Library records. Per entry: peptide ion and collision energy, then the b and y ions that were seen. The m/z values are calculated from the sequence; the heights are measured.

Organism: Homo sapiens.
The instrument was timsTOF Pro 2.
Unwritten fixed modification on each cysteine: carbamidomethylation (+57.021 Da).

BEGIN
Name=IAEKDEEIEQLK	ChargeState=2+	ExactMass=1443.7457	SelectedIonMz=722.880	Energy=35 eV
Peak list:
388.255: 635 y3
442.266: 710 b4
517.298: 495 y4
557.293: 803 b5
630.382: 644 y5
686.336: 999 b6
815.378: 215 b7
888.467: 644 y7
928.462: 355 b8
1003.494: 252 y8
1057.505: 504 b9
1131.589: 401 y9
1185.563: 345 b10
1260.632: 635 y10
END

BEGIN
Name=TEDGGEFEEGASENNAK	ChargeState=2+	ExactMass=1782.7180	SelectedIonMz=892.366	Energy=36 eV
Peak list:
231.098: 641 b2
346.124: 686 b3
403.146: 418 b4
446.236: 760 y4
460.167: 969 b5
575.278: 984 y5
589.210: 716 b6
662.310: 835 y6
733.348: 686 y7
736.278: 447 b7
790.369: 999 y8
865.321: 462 b8
919.412: 745 y9
994.364: 149 b9
1048.454: 879 y10
1051.385: 656 b10
1122.422: 507 b11
1195.523: 924 y11
1209.454: 447 b12
1324.565: 149 y12
1452.540: 552 b14
1553.635: 865 y15
END

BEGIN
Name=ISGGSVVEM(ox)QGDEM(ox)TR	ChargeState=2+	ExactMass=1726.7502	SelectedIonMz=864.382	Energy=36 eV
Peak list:
600.335: 999 b7
724.293: 362 y6
729.378: 420 b8
999.387: 145 y8
1004.472: 159 b10
1128.430: 174 y9
1176.520: 449 b12
1227.498: 333 y10
END

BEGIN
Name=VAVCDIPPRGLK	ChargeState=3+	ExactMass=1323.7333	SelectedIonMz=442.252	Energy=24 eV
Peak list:
334.216: 986 y6++
528.287: 320 y9++
577.821: 909 y10++
613.340: 986 y11++
658.323: 999 b6
667.425: 563 y6
780.509: 500 y7
895.536: 833 y8
END

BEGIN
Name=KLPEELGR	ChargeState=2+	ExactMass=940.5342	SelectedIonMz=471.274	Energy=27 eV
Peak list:
242.186: 31 b2
339.239: 54 b3
345.224: 53 y3
468.282: 8 b4
474.267: 95 y4
597.324: 46 b5
603.310: 114 y5
700.362: 999 y6
710.408: 9 b6
767.430: 39 b7
813.446: 136 y7
END

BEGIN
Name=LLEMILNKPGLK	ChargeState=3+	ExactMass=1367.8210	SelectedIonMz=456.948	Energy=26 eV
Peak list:
227.175: 477 b2
317.218: 346 y3
328.708: 426 y6++
356.218: 426 b3
385.250: 261 y7++
414.271: 999 y4
441.792: 482 y8++
487.258: 449 b4
507.312: 324 y9++
542.366: 596 y5
555.323: 261 b10++
571.834: 823 y10++
600.343: 193 b5
628.376: 397 y11++
656.409: 630 y6
769.493: 885 y7
827.470: 363 b7
882.577: 477 y8
1013.618: 125 y9
1142.660: 216 y10
END

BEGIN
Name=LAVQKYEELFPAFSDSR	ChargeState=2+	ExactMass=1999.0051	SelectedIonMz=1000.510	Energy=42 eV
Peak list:
412.255: 688 b4
464.210: 999 y4
540.350: 391 b5
611.278: 189 y5
703.414: 526 b6
779.368: 742 y7
832.456: 149 b7
926.437: 783 y8
961.499: 135 b8
1039.521: 594 y9
1221.651: 338 b10
1297.606: 419 y11
1389.741: 675 b12
END

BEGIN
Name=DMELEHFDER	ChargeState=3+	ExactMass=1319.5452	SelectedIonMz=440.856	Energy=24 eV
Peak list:
247.075: 80 b2
304.162: 206 y2
352.162: 282 y5++
416.683: 225 y6++
419.188: 270 y3
473.225: 202 y7++
537.746: 999 y8++
566.257: 491 y4
603.266: 245 y9++
618.244: 57 b5
703.316: 290 y5
755.303: 10 b6
832.358: 278 y6
902.371: 42 b7
945.442: 40 y7
END

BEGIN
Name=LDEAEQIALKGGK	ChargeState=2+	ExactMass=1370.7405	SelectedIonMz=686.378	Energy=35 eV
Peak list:
229.118: 291 b2
261.156: 337 y3
358.161: 417 b3
389.251: 298 y4
429.198: 483 b4
502.335: 311 y5
558.241: 324 b5
573.372: 999 y6
686.299: 642 b6
686.456: 93 y7
799.383: 443 b7
814.515: 827 y8
870.420: 165 b8
943.557: 258 y9
983.504: 351 b9
1014.594: 66 y10
1143.637: 199 y11
1168.621: 351 b11
1225.642: 298 b12
1258.664: 364 y12
END